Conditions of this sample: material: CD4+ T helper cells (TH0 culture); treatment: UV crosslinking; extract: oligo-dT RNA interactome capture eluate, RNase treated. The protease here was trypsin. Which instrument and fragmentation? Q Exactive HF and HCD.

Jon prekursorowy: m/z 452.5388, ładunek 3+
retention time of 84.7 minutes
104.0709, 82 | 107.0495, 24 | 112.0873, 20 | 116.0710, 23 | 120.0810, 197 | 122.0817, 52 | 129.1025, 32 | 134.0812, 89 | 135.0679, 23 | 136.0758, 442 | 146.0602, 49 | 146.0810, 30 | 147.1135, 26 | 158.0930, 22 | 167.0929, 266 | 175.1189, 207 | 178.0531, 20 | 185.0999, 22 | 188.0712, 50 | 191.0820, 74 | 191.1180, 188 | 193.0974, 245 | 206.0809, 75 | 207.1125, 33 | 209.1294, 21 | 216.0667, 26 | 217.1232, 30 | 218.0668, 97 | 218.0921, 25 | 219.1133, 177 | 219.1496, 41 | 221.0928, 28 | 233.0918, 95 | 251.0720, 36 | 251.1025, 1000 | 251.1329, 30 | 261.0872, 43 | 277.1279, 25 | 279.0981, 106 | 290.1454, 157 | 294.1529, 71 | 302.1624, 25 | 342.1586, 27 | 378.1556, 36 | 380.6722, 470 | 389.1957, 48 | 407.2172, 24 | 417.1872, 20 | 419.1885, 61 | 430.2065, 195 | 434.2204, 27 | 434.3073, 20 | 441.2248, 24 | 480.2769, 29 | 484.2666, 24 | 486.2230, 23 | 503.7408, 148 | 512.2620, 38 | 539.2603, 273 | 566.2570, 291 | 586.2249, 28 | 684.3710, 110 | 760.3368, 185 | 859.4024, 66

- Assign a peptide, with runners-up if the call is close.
  DYAFVH[Carbamidomethyl]FEDR - very likely

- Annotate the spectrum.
  175.12: y1
290.15: y2
419.19: y3
566.26: y4
760.34: y5
380.67: y5++
859.40: y6
430.21: y6++
503.74: y7++
539.26: y8++
279.10: b2
158.09: y1-NH3
261.09: b2-H2O
251.10: a2
191.12: internal AF-CO
219.11: internal AF
342.16: internal H[Carbamidomethyl]F
441.22: internal FVH[Carbamidomethyl]
512.26: internal AFVH[Carbamidomethyl]
586.22: internal H[Carbamidomethyl]FED
112.09: immonium R-NH3
120.08: immonium F
136.08: immonium Y

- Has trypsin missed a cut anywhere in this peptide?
  No.

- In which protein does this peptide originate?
  Heterogeneous nuclear ribonucleoprotein R (HNRNPR, O43390), residues 375 to 384.